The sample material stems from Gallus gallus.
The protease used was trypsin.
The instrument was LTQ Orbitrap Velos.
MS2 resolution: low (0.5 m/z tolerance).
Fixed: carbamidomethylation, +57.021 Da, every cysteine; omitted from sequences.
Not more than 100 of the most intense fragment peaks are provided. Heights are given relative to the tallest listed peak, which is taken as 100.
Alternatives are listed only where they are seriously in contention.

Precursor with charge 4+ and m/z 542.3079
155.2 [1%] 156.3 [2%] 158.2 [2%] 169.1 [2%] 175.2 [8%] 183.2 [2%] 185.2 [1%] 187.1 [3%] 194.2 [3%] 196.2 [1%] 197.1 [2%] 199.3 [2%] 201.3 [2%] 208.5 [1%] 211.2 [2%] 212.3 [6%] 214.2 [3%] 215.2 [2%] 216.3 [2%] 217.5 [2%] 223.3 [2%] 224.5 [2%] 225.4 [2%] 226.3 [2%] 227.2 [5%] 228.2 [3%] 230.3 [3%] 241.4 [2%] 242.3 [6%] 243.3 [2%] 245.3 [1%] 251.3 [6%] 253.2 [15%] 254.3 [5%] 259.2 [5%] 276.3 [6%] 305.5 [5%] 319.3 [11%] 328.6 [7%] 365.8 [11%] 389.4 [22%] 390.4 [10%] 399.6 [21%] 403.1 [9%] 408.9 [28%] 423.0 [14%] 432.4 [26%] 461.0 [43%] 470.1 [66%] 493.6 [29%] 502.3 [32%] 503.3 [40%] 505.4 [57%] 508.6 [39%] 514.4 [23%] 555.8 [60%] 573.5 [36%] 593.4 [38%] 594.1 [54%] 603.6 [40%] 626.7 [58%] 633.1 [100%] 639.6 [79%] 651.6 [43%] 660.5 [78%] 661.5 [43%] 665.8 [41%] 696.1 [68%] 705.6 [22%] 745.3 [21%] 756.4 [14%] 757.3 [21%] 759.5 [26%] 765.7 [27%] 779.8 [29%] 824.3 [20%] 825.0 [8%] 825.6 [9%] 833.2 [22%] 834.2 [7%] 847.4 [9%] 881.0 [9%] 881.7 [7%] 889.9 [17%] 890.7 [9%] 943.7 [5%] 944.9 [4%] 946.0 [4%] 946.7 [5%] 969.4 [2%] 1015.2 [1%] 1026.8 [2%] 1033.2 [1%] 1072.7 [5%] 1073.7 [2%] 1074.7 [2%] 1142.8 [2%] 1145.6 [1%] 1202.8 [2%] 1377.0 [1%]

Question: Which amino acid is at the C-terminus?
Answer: Arginine (R)

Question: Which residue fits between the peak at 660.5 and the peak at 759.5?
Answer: The gap is 99.0, which matches valine (V), residue mass 99.1.

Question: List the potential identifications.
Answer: IRPNREGDREAIVSALLTR
Chance of being right: 99%

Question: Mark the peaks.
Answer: 175.2 (y1), 242.3 (a2), 253.2 (b2-17), 259.2 (y2-17), 276.3 (y2), 319.3 (b5(2+)), 365.8 (b9(3+)), 389.4 (y3), 408.9 (b10(3+)), 432.4 (b11(3+)), 470.1 (b8(2+) or b12(3+)), 502.3 (y4), 503.3 (b13(3+)), 555.8 (b15(3+)), 573.5 (y5), 593.4 (b16(3+)), 603.6 (b10-18(2+)), 633.1 (y17(3+)), 660.5 (y6), 661.5 (y6 M+1), 759.5 (y7), 765.7 (y14(2+)), 824.3 (b15-18(2+)), 833.2 (b15(2+)), 889.9 (b16(2+)), 943.7 (y9), 1072.7 (y10), 1073.7 (y10 M+1)

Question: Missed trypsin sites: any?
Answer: The chain stayed uncut after R5 and R9, which makes 2.

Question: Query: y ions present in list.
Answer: y1, y2, y3, y4, y5, y6, y7, y9, y10, y14 and y17.